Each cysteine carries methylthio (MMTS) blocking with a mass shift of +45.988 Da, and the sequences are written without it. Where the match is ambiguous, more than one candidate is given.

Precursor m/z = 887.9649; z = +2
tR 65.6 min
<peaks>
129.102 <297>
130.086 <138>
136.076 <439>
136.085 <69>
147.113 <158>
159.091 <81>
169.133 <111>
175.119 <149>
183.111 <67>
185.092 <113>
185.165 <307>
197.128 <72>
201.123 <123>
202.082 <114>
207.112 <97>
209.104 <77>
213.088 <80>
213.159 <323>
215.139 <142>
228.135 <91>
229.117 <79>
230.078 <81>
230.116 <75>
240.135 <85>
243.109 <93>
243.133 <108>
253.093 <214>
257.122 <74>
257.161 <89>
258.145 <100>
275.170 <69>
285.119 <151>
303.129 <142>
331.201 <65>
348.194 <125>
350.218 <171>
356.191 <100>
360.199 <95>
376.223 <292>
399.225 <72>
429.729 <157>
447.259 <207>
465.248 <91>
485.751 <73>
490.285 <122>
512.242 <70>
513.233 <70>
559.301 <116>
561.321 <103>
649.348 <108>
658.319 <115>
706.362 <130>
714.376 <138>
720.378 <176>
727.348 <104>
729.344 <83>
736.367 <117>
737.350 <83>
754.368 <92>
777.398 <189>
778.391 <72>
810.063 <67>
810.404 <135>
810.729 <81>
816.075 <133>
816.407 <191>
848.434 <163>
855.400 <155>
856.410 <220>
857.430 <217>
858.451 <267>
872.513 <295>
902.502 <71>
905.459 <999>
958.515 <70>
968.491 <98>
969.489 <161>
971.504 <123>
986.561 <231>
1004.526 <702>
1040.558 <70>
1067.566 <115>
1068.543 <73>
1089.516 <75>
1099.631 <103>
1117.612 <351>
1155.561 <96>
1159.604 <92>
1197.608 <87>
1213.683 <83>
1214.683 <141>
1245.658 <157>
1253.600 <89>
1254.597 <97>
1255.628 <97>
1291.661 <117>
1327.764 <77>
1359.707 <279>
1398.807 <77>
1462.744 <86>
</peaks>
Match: SNTLNQLVGAAFGAAGQR (confidence 0.99)
Modified residues: none
Formula: C75H123N25O25
Calculated mass: 1773.9122 Da
Matched intensity: 30%
Bond coverage: 13 of 17
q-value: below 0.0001
Protein match: Probable methylmalonate-semialdehyde/malonate-semialdehyde dehydrogenase [acylating], mitochondrial (LOC103509607, A0A3Q0ITV5)
Position in protein: 289-306
Species: Diaphorina citri
Peak assignments: 175.119: y(1) | 202.082: b(2) | 228.135: int. VGA | 257.122: int. AGQ | 285.119: b(3)-H2O | 303.129: b(3) | 356.191: int. LNQ | 360.199: y(3) | 512.242: b(5)-H2O | 513.233: b(5)-NH3 | 559.301: y(6) | 658.319: b(6) | 706.362: y(7) | 754.368: b(7)-NH3 | 777.398: y(8) | 848.434: y(9) | 905.459: y(10) | 1004.526: y(11) | 1117.612: y(12) | 1245.658: y(13) | 1359.707: y(14)

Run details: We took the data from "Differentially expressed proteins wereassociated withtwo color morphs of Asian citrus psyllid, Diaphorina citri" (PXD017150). Source organism: Diaphorina citri. The digest was prepared with trypsin. The experiment used Q Exactive as its mass spectrometer.